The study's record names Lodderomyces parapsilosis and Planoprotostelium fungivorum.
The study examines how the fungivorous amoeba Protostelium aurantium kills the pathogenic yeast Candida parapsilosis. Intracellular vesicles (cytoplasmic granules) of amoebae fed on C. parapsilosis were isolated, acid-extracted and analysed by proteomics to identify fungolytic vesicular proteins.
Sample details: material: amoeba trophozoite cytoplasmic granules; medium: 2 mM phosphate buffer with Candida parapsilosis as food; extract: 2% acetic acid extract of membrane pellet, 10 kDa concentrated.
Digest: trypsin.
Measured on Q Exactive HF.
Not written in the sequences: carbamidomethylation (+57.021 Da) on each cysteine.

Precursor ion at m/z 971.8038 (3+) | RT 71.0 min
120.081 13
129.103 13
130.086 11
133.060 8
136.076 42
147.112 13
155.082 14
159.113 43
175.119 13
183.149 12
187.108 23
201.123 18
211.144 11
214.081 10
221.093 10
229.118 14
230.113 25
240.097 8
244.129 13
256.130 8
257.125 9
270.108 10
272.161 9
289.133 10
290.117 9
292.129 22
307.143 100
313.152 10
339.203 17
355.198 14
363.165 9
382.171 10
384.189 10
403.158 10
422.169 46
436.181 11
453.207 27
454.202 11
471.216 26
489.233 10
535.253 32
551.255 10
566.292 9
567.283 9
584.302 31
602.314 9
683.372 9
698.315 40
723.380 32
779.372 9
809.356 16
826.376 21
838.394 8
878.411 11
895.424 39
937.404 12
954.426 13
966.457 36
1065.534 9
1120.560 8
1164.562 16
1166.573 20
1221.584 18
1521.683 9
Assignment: SVGSSALVGYAATDIDANGPLQQYLDCK (0.99)
Modifications: only the fixed ones
Elemental formula: C125H197N33O45S
Share of listed intensity explained: 66%
Bond coverage: 14 of 27
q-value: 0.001
Source protein: X8 domain-containing protein (PROFUN_12155, A0A2P6N8B9)
Order not shown by the fragments: S1-V2, S4-A6, V8-I15, D16-N18, P20-L21
Identified fragments:
120.081 13 n/a
129.103 13 y(1)-H2O
130.086 11 y(1)-NH3
133.060 8 n/a
136.076 42 immonium Y
147.112 13 y(1)
155.082 14 int. GP
159.113 43 a(2)
175.119 13 n/a
183.149 12 int. PL-CO
187.108 23 b(2)
201.123 18 int. DI-CO
211.144 11 int. PL
214.081 10 n/a
221.093 10 int. GY
229.118 14 int. DI
230.113 25 n/a
240.097 8 n/a
244.129 13 b(3)
256.130 8 n/a
257.125 9 int. QQ
270.108 10 n/a
272.161 9 int. SAL
289.133 10 y(2)-H2O
290.117 9 y(2)-NH3
292.129 22 int. QY
307.143 100 y(2)
313.152 10 b(4)-H2O
339.203 17 int. PLQ
355.198 14 n/a
363.165 9 int. GYAA
382.171 10 n/a
384.189 10 n/a
403.158 10 n/a
422.169 46 y(3)
436.181 11 n/a
453.207 27 n/a
454.202 11 n/a
471.216 26 b(6)-H2O
489.233 10 b(6)
535.253 32 y(4)
551.255 10 n/a
566.292 9 n/a
567.283 9 n/a
584.302 31 b(7)-H2O
602.314 9 b(7)
683.372 9 b(8)-H2O
698.315 40 y(5)
723.380 32 n/a
779.372 9 n/a
809.356 16 y(6)-NH3
826.376 21 y(6)
838.394 8 n/a
878.411 11 n/a
895.424 39 n/a
937.404 12 y(7)-NH3
954.426 13 y(7)
966.457 36 n/a
1065.534 9 n/a
1120.560 8 n/a
1164.562 16 y(9)
1166.573 20 n/a
1221.584 18 y(10)
1521.683 9 y(13)